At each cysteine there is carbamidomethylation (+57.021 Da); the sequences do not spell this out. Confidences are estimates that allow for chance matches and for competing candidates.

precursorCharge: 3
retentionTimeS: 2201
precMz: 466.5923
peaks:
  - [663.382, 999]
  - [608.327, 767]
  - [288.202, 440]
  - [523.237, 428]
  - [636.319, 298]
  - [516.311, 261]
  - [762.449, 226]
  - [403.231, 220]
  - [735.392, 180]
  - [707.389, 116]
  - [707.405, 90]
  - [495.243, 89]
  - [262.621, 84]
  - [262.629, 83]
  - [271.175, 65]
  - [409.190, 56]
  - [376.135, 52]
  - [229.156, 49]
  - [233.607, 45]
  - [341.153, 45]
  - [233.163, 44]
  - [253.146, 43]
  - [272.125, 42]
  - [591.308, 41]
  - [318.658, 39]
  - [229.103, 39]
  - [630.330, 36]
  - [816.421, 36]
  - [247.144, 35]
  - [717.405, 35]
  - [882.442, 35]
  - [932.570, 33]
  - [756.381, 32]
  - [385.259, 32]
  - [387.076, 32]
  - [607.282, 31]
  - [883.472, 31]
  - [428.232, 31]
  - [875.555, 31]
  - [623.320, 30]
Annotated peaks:
  288.202 y2
  403.231 y3
  516.311 y4
  663.382 y5
  762.449 y6
  932.570 y8
  409.190 b3
  233.607 b4 2+
  523.237 b5
  636.319 b6
  735.392 b7
  882.442 b8
  271.175 y2-NH3
  495.243 a5
  608.327 a6
  707.389 a7
  247.144 internal-VF
Proposed sequence: RDHGGLVFIDLR
Assignment confidence: 0.99
Not ruled out: none close
Mods: none; Formula: C62H100N20O17; Calculated mass: 1396.7575 Da; Precursor error: -1.8 ppm; Backbone bonds with an ion: 8 of 11; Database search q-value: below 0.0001; Protein match: Aspartate--tRNA(Asp/Asn) ligase (aspS, Q9A734); Protein positions: 31-42; Taxon: Caulobacter vibrioides; Neutral mass: 1396.755 Da

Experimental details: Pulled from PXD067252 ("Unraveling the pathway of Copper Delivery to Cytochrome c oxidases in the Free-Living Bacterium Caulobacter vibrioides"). The specimen is from Caulobacter vibrioides NA1000. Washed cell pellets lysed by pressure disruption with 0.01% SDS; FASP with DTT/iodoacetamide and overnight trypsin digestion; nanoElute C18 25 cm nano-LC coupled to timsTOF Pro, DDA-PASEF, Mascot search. Sample details: strain: NA1000; material: whole cells. Proteins were digested with trypsin. Acquisition was done on timsTOF Pro.